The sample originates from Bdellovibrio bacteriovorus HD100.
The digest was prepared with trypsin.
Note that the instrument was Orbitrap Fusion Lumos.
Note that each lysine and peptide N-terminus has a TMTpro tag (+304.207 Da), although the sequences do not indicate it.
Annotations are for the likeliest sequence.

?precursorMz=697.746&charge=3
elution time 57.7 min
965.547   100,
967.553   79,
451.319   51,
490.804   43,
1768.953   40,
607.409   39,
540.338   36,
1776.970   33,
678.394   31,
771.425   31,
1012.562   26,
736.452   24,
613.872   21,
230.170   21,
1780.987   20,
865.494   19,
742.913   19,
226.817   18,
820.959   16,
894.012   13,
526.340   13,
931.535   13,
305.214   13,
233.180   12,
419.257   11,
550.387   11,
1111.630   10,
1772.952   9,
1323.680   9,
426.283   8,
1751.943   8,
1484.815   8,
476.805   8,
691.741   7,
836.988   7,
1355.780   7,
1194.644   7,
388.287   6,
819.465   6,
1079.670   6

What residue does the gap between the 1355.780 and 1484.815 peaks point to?
Taking the difference yields 129.035, in agreement with glutamate (E), residue mass 129.043.

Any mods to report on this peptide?
No, none to report.

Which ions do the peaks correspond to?
y1 +K at 451.319, y2 +V at 550.387, y3 +G at 607.409, y4 +E at 736.452, y5 +E at 865.494, y6 +F at 1012.562, y7 +V at 1111.630, y9(2+) +KE at 836.988, b1 +N at 419.257, b2(2+) +K at 426.283, b3(2+) +E at 490.804, b4 +V at 1079.670, b4(2+) at 540.338, b5(2+) +F at 613.872, b6 +E at 1355.780, b6(2+) at 678.394, b7 +E at 1484.815, b7(2+) at 742.913, b8(2+) +G at 771.425, b9(2+) +V at 820.959, parent-H2O(3+) at 691.741, cleaved tag at 305.214

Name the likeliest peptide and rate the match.
NKEVFEEGVK (prob. 0.99)

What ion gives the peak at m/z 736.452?
Ion y4 is the peak at m/z 736.452: the last 4 residues (EGVK), charge 1+.

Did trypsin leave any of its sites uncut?
Number missed: 1, directly after K2.